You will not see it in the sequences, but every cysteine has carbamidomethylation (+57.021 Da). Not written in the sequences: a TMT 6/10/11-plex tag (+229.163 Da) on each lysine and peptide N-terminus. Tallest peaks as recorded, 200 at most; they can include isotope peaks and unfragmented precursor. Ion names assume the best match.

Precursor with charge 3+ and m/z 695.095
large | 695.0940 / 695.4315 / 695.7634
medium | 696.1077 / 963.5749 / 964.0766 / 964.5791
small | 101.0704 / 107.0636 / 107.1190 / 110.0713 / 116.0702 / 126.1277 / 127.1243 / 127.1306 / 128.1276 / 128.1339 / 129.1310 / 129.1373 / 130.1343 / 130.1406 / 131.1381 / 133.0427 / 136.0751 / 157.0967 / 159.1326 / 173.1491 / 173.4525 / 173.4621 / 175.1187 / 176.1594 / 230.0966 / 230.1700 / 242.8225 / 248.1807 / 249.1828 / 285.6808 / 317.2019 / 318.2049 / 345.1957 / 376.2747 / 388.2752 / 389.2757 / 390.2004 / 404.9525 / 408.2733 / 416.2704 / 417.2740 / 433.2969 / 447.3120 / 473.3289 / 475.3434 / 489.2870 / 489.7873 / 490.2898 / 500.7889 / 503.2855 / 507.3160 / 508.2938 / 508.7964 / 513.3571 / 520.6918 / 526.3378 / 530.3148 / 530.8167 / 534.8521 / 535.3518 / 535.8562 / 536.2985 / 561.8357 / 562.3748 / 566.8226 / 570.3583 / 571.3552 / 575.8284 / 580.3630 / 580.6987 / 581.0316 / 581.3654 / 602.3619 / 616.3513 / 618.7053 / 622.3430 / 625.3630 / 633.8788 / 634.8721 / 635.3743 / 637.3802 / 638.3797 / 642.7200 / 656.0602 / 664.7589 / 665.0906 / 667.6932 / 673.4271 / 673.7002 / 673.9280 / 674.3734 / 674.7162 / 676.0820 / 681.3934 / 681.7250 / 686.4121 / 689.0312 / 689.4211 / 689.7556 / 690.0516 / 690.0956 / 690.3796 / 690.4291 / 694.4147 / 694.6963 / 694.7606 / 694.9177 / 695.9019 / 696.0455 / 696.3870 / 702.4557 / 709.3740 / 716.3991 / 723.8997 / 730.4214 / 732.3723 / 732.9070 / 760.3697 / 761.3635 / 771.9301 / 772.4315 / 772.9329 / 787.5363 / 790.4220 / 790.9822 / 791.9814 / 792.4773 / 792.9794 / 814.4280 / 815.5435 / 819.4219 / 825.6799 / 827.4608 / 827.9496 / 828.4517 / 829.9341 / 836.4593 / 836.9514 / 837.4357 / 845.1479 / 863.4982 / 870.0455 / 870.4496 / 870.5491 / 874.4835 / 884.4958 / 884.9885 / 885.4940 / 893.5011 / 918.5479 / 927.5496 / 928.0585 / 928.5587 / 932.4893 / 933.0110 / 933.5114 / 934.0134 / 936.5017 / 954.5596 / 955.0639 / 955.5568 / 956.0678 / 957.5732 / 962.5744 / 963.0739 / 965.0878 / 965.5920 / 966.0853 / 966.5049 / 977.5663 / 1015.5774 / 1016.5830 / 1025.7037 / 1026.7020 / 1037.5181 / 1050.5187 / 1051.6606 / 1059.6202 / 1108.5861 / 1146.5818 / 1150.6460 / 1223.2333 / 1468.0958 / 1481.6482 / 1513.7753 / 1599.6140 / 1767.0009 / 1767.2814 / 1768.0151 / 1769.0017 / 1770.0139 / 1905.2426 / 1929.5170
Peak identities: y1 +K 376.2747 | y2 +V 475.3434 | y3 +S 562.3748 | y7 1015.5774 | y7^2 508.2938 | y9^2 +PR 634.8721 | y11^2 +KL 870.0455 | y11^3 580.3630 | b1 +D 345.1957 | b2 +K 702.4557 | b3 +L 815.5435 | b3^2 408.2733 | b5^2 +PR 534.8521 | b5-NH3 1051.6606 | b5-NH3^2 526.3378 | a1 317.2019 | a3 787.5363 | precursor-NH3^3 689.4211 | precursor^3 695.0940 | imm. C(cam) 133.0427 | whole tag 230.1700 | tag reporter 126.1277 | tag reporter 127.1243 | tag reporter 127.1306 | tag reporter 128.1276 | tag reporter 128.1339 | tag reporter 129.1310 | tag reporter 129.1373 | tag reporter 130.1343 | tag reporter 130.1406 | tag reporter 131.1381 | a1 M+1 318.2049 | y7^2 M+1 508.7964 | b5^2 M+1 535.3518 | b5^2 M+2 535.8562 | y11^3 M+1 580.6987 | y11^3 M+2 581.0316 | y11^3 M+3 581.3654 | y9^2 M+1 635.3743 | precursor-NH3^3 M+1 689.7556 | precursor-NH3^3 M+2 690.0956 | precursor-NH3^3 M+3 690.4291 | precursor^3 M+1 695.4315 | precursor^3 M+2 695.7634 | y11^2 M+1 870.5491 | y7 M+1 1016.5830
Sequences that fit:
* DKLPRPPCVSVK | 0.90
Calculated monoisotopic mass: 2082.2592 Da | Backbone bonds with an ion: 7 of 11 | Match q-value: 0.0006 | Taxon: Homo sapiens | Measured neutral mass: 2082.263 Da | Residues the ladder does not order: P4-R5, P6-V9
Looks chimeric with: KFEDATVQSDMK, 3+, precursor 696.05. Ions: y2 507.3160 | y3 622.3430 | y4 709.3740 | y5 837.4357 | y6 936.5017 | y8 1108.5861 | b6 1150.6460

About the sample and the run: Species: Homo sapiens. Conditions of this sample: material: sperm from semen; clinical group: normal. Proteins were proteolysed with trypsin. Peptides were fragmented with HCD and the spectra were recorded on Orbitrap Fusion.